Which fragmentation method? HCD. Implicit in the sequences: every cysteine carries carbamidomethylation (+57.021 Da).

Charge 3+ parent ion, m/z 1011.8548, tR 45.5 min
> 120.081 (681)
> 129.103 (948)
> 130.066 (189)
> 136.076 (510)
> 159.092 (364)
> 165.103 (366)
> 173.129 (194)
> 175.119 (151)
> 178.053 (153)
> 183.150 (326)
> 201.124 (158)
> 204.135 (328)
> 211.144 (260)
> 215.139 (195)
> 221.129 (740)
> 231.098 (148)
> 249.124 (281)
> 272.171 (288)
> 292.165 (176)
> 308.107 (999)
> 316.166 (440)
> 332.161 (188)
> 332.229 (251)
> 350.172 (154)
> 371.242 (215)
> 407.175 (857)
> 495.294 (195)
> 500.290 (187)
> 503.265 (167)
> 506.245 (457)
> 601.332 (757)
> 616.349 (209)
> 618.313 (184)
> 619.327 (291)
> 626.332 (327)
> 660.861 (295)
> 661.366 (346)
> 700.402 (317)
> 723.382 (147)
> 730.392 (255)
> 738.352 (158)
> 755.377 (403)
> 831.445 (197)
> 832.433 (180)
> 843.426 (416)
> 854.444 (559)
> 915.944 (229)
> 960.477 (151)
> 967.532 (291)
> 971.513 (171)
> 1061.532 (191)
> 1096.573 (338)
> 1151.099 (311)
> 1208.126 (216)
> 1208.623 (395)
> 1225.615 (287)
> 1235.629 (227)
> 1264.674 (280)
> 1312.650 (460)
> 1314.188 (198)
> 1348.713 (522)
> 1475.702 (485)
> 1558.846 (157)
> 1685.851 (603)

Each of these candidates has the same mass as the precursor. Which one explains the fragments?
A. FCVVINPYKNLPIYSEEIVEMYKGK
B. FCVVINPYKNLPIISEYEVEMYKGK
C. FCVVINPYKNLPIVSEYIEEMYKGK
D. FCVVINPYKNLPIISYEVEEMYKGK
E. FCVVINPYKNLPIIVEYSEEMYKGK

A, peptide FCVVINPYKNLPIYSEEIVEMYKGK.

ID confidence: 99%
Peak annotations:
120.081 imm. F
129.103 y1-H2O
136.076 imm. Y
183.150 internal LP-CO
204.135 y2
211.144 internal LP
292.165 internal YK
308.107 b2
332.229 y3
407.175 b3
495.294 y4
503.265 internal NPYK
506.245 b4
616.349 internal PYKNL
618.313 b10++
619.327 b5
626.332 y5
723.382 b12++
738.352 y12++
755.377 y6
843.426 y14++
854.444 y7
967.532 y8
1096.573 y9
1151.099 y19++
1208.126 y20++
1208.623 y20++ 13C
1225.615 y10
1235.629 b10
1264.674 y21++
1312.650 y11
1314.188 y22++
1348.713 b11
1475.702 y12
1558.846 b13
1685.851 y14